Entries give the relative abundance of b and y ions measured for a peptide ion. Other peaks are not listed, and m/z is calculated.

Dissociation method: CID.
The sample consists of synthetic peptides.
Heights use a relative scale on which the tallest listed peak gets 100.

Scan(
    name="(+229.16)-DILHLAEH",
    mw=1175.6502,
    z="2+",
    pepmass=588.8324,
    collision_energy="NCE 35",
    masses=[235.124,285.119,345.197,354.716,356.156,411.258,446.776,458.281,469.241,511.298,571.365,606.299,708.424,719.383,821.508,832.468,892.545,1021.588],
    heights=[1,10,14,38,25,32,46,10,20,75,38,11,50,8,42,5,51,100],
    assignment=["y4^2+","y2","b1","b4^2+","y3","b5^2+","b6^2+","b2","y4","b7^2+","b3","y5","b4","y6","b5","y7","b6","b7"]
)

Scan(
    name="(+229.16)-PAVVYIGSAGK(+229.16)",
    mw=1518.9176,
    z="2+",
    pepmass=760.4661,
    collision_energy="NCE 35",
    masses=[327.223,376.276,398.260,433.297,497.328,504.334,561.840,591.366,596.397,597.358,648.388,872.544,924.535,929.566,1016.598,1023.604,1087.635,1122.672,1144.656,1193.709],
    heights=[1,21,51,22,92,18,1,26,100,21,93,51,90,17,12,72,5,20,7,8],
    assignment=["b1","y1","b2","y2","b3","y3","y9^2+","y4","b4","y10^2+","y5","b6","y7","b7","b8","y8","b9","y9","b10","y10"]
)

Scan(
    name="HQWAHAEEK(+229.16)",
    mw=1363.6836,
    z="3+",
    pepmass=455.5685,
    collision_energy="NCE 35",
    masses=[253.163,262.124,266.125,317.684,330.654,353.203,366.172,376.276,421.732,430.694,495.215,505.318,523.241,550.290,614.320,634.361,660.300,705.398,731.337,842.457,913.494],
    heights=[1,2,14,18,100,9,63,40,39,31,20,68,25,79,64,59,21,47,3,1,1],
    assignment=["y2^2+","b4^2+","b2","y3^2+","b5^2+","y4^2+","b6^2+","y1","y5^2+","b7^2+","b8^2+","y2","b4","y7^2+","y8^2+","y3","b5","y4","b6","y5","y6"]
)

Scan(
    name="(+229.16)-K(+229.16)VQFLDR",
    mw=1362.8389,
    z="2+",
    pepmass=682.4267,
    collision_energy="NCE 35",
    masses=[290.146,403.230,481.315,537.857,550.298,587.428,595.371,686.497,777.425,814.555,961.624,1074.708,1189.734],
    heights=[2,2,10,10,5,18,97,3,10,5,4,5,100],
    assignment=["y2","y3","b4^2+","b5^2+","y4","b1","b6^2+","b2","y6","b3","b4","b5","b6"]
)

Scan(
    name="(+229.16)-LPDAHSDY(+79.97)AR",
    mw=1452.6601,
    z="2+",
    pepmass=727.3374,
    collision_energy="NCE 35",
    masses=[343.254,440.307,483.248,489.186,507.687,555.334,556.214,604.213,626.371,640.281,691.245,763.430,828.304,850.462,899.341,965.489,1014.368,1111.420,1208.519,1279.556],
    heights=[52,1,2,32,3,100,35,8,13,4,14,9,14,3,91,34,10,84,1,6],
    assignment=["b1","b2","b7^2+","y3","y8^2+","b3","y9^2+","y4","b4","b9^2+","y5","b5","y6","b6","y7","b7","y8","y9","b8","b9"]
)

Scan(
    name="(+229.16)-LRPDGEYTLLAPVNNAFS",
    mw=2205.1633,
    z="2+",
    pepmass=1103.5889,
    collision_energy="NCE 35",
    masses=[499.355,694.393,711.435,729.911,748.362,819.400,884.993,942.015,977.533,1051.068,1060.562,1274.694,1387.778,1458.815,1495.743],
    heights=[8,15,69,23,31,15,8,23,62,62,8,15,46,100,8],
    assignment=["b2","b10^2+","b4","b11^2+","y7","y8","b14^2+","b15^2+","b16^2+","b17^2+","b7","b9","b10","b11","y14"]
)

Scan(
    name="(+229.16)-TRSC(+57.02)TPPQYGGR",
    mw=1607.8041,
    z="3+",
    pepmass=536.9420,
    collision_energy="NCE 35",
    masses=[175.119,244.163,287.679,289.162,331.218,339.172,367.694,387.698,418.218,452.225,466.745,487.319,515.271,574.351,579.300,580.284,639.804,660.832,677.337,689.343,717.854,774.389,835.429,875.437,1122.500],
    heights=[7,12,5,7,5,19,12,57,33,24,10,10,36,5,79,24,5,19,67,45,50,100,10,10,5],
    assignment=["y1","b2^2+","b3^2+","y3","b1","y6^2+","b4^2+","y7^2+","b5^2+","y4","b6^2+","b2","b7^2+","b3","b8^2+","y5","y11^2+","b9^2+","y6","b10^2+","b11^2+","y7","b5","y8","y10"]
)

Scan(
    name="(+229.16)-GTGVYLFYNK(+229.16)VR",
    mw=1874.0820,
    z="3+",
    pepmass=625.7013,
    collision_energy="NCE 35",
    masses=[274.187,287.192,316.226,373.248,388.239,445.261,454.779,528.314,544.329,584.856,631.445,666.387,707.393,715.922,744.432,745.488,794.956,801.458,820.477,850.992,908.552,967.545,1055.620,1130.608,1168.704,1244.651,1331.767,1487.857],
    heights=[6,6,9,11,5,9,22,27,56,23,9,16,92,14,100,41,17,100,83,62,28,33,19,6,3,3,6,2],
    assignment=["y2","b1","y3^2+","y4^2+","b2","b3","y5^2+","y6^2+","b4","y7^2+","y3","y8^2+","b5","y9^2+","y10^2+","y4","y11^2+","b10^2+","b6","b11^2+","y5","b7","y6","b8","y7","b9","y8","y10"]
)

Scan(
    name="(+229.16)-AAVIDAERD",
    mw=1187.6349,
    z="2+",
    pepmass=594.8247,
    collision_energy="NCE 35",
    masses=[290.146,301.207,372.244,419.188,444.725,471.313,490.226,528.306,584.397,605.253,699.424,718.337,770.461,817.405,888.442,899.504],
    heights=[10,8,12,10,6,26,89,44,11,3,100,8,18,6,11,18],
    assignment=["y2","b1","b2","y3","y8^2+","b3","y4","b8^2+","b4","y5","b5","y6","b6","y7","y8","b7"]
)

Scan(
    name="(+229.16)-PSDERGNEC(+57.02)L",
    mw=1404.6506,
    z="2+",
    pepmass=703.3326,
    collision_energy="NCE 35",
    masses=[292.133,407.716,414.255,436.227,493.249,529.282,540.225,557.770,592.240,637.785,658.325,748.341,814.426,877.383,992.410,1079.442,1114.533],
    heights=[2,2,3,2,5,100,2,33,5,21,16,9,3,84,2,3,1],
    assignment=["y2","b5^2+","b2","b6^2+","b7^2+","b3","y9^2+","b8^2+","y5","b9^2+","b4","y6","b5","y7","y8","y9","b8"]
)

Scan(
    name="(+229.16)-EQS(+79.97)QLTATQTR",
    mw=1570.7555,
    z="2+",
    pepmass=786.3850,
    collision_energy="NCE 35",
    masses=[276.167,359.213,404.225,459.754,487.271,505.273,576.310,607.282,654.270,677.358,790.442,895.412,918.500,996.460,1067.497,1085.499,1168.545,1213.557,1296.603,1397.651],
    heights=[7,32,17,6,26,53,65,2,2,63,4,36,100,2,20,10,3,3,3,4],
    assignment=["y2","b1","y3","y8^2+","b2","y4","y5","y10^2+","b3","y6","y7","b5","y8","b6","b7","y9","b8","y10","b9","b10"]
)

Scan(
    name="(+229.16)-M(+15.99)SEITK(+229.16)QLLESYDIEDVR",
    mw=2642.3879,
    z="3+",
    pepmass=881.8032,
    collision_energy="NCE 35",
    masses=[274.187,631.341,703.410,746.368,759.952,824.473,996.463,1007.034,1026.065,1125.506,1128.098,1185.611,1238.590],
    heights=[29,29,10,5,14,10,10,43,5,10,5,100,5],
    assignment=["y2","y5","b8^2+","y6","b9^2+","b10^2+","y8","b13^2+","y15^2+","y9","b15^2+","b16^2+","y10"]
)